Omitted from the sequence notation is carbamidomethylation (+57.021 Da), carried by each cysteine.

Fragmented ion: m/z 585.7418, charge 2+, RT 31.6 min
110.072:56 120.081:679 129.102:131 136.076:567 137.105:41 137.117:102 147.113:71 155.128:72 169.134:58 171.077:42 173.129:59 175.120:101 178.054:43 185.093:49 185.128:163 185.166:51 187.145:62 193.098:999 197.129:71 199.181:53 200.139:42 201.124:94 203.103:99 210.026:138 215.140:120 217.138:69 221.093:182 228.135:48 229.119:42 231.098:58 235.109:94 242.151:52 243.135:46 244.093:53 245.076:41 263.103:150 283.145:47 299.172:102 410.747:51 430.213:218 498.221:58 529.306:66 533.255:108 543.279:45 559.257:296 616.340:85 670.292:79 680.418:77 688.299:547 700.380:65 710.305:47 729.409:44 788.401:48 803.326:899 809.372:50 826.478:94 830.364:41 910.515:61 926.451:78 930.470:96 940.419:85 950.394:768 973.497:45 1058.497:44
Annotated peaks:
- 193.098: a(2)
- 803.326: y(6)
- 950.394: y(7)
- 120.081: immonium F
- 136.076: immonium Y
- 688.299: y(5)
- 559.257: y(4)
- 430.213: y(3)
- 221.093: b(2)
- 185.128: y(1)
- 263.103: FD internal
- 299.172: y(2)
- 235.109: FD-CO internal
- 670.292: y(5)-H2O
- 245.076: DE internal
Call: GYFDEEMNR(+10.01)
Confidence: very high
Alternatives: nothing close
Modified residues: a heavy SILAC label on R9
Calculated monoisotopic mass: 1169.4687 Da
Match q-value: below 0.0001
Neutral mass: 1169.469 Da
Order taken from the database: G1-Y2

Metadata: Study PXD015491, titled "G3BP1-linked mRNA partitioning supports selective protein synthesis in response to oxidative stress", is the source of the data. The analysed material came from Homo sapiens. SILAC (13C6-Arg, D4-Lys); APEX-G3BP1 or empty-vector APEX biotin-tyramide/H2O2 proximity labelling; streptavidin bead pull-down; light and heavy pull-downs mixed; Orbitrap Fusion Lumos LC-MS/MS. Recorded for this sample: strain: PC-3; material: cells; extract: streptavidin pull-down of APEX-biotinylated proteins; silac mix: light empty-vector APEX control and heavy APEX-G3BP1. Enzyme used for proteolysis: trypsin. The instrument in this experiment was Orbitrap Fusion Lumos; ions were fragmented by HCD.